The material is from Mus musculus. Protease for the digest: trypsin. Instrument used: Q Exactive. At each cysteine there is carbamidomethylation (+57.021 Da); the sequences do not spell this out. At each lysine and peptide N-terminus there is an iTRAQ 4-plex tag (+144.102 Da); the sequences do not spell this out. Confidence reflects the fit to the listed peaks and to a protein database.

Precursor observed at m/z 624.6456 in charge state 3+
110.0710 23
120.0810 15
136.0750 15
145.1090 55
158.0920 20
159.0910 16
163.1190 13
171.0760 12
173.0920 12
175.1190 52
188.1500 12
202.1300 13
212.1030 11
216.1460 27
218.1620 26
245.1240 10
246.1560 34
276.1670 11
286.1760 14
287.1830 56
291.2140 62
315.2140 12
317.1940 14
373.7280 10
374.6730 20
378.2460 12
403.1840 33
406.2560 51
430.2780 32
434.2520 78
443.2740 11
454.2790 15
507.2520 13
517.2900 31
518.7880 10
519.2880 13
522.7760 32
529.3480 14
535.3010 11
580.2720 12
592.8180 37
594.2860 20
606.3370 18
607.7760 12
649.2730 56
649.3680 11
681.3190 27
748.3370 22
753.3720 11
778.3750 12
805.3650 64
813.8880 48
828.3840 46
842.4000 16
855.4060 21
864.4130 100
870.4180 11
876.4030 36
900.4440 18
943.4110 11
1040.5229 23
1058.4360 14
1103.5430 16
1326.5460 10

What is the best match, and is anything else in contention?
TALVERDDFSSGTSSR
Confidence: 0.99
Close rivals: n/a

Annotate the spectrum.
mz,ion
145.1090,tag ion
175.1190,y1
813.8880,y15++
828.3840,y8
246.1560,b1
522.7760,b8++
430.2780,b3
681.3190,y7
218.1620,a1
158.0920,y1-NH3
594.2860,y6
120.0810,imm. F
1058.4360,y10
529.3480,b4
317.1940,b2
507.2520,y5
778.3750,y14++
607.7760,y11++
753.3720,b13-H2O++
943.4110,y9
245.1240,y2-NH3
1326.5460,y12-NH3

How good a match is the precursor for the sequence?
Since the calculated m/z is 624.6454, the error works out to +0.4 ppm.

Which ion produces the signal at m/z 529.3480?
The peak at m/z 529.3480 belongs to b4, i.e. the first 4 residues (TALV), charge 1+.